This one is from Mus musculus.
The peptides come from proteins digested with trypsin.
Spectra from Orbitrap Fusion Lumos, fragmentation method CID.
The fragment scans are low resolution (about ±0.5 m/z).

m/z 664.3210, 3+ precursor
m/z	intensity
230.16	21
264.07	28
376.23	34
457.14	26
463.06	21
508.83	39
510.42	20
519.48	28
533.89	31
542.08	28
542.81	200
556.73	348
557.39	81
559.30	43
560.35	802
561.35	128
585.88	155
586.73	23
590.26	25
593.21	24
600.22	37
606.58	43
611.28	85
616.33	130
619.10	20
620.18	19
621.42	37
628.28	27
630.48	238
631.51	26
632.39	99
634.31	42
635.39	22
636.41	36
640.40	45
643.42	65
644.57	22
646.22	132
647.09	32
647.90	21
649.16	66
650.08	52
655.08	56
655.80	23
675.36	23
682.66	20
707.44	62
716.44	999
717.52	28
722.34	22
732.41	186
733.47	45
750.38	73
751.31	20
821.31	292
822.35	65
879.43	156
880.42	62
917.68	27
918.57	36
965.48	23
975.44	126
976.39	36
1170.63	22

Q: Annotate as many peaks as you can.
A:
y1 +K(+229.16)	376.23
y3 +PS	560.35
y4 +D	675.36
y5 +G	732.41
y6 +F	879.43
y7(2+) +H	508.83
y9 +PG	1170.63
y9(2+)	585.88
b3 +(+229.16)-C(+57.02)EA	590.26
b4 +C(+57.02)	750.38
b5 +A	821.31
b7 +PG	975.44
b8(2+) +H	556.73
b9(2+) +F	630.48
b11(2+) +GD	716.44
a4	722.34
y3 M+1	561.35
y5 M+1	733.47
b4 M+1	751.31
b5 M+1	822.35
y6 M+1	880.42
b7 M+1	976.39

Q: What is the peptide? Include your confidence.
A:
1) (+229.16)-C(+57.02)EAC(+57.02)APGHFGDPSK(+229.16), 99%